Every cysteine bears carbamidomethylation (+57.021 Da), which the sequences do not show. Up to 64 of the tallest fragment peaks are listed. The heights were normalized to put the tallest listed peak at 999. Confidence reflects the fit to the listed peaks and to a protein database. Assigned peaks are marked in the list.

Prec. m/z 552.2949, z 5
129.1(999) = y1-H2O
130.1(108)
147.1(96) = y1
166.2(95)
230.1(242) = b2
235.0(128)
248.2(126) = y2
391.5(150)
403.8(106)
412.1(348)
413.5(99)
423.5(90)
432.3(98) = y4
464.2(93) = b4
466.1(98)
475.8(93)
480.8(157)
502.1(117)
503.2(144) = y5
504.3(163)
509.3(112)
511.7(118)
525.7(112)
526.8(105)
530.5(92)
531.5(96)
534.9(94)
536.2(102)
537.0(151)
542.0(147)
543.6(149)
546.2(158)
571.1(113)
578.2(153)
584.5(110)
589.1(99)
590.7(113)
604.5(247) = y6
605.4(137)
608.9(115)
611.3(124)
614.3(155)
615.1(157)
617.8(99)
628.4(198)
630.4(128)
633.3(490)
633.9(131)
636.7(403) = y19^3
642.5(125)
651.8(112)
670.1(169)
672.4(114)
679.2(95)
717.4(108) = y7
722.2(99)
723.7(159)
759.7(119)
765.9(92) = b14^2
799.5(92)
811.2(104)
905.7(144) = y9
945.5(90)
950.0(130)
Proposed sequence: TKPHCNIGTIGHVDHGKTSLTAAITK (99%)
Precursor error: -0.4 ppm | Intensity explained: 29% | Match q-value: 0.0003

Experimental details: The analysed material came from Methylorubrum extorquens PA1. Conditions of this sample: strain: PA1; material: bacterial cells. Proteolysis: trypsin. Recorded with HCD fragmentation (instrument: Orbitrap Fusion). Fragment tolerance: 0.5 m/z.